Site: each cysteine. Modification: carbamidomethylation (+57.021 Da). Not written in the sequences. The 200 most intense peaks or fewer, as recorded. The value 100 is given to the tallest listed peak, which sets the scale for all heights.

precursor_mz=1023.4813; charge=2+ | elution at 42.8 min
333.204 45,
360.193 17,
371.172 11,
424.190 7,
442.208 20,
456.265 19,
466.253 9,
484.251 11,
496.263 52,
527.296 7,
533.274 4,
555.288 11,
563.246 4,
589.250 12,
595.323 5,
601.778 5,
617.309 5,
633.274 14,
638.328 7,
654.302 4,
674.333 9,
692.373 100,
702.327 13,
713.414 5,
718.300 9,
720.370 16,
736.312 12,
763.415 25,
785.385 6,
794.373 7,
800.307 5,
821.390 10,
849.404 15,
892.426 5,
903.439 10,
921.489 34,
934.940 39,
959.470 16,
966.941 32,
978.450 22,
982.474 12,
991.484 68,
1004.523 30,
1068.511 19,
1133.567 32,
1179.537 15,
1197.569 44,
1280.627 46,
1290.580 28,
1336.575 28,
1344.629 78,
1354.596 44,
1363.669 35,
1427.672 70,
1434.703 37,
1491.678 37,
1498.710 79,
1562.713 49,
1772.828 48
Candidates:
1. LPSWAM[+15.9949]FEM[+15.9949]GTAPVYWK (very high, 99%)
Theoretical neutral mass: 2044.9427 Da | Precursor error: +2.6 ppm | Observed mass: 2044.948 Da | Order not fixed by the main ion series: P2-W4, G10-T11, Y15-K17
Fragment assignments:
int PVY: 360.193
int PSW: 371.172
int PSWA: 442.208
a4: 456.265
b4-H2O: 466.253
b4: 484.251
y3: 496.263
b5: 555.288
int PSWAM[+15.9949]: 589.250
y4: 595.323
a6: 674.333
y5: 692.373
b6: 702.327
int PSWAM[+15.9949]F: 736.312
y6: 763.415
b7: 849.404
y8: 921.489
y16-CH4SO 2+: 934.940
y16 2+: 966.941
b8: 978.450
precursor-CH4SO 2+: 991.484
y9-CH4SO: 1004.523
y9: 1068.511
y10-CH4SO: 1133.567
y10-H2O: 1179.537
y10: 1197.569
b12-CH4SO: 1290.580
b12-H2O: 1336.575
y11: 1344.629
b12: 1354.596
y12-CH4SO: 1427.672
y12: 1491.678
y13-CH4SO: 1498.710
y13: 1562.713

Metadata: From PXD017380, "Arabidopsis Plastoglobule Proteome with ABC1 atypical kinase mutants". The sample under study is from Arabidopsis thaliana. Conditions of this sample: strain: Col-0; time: 2.5 weeks growth; medium: soil, 16 hour photoperiod. Digestion enzyme: trypsin. Analysis was carried out on Q Exactive.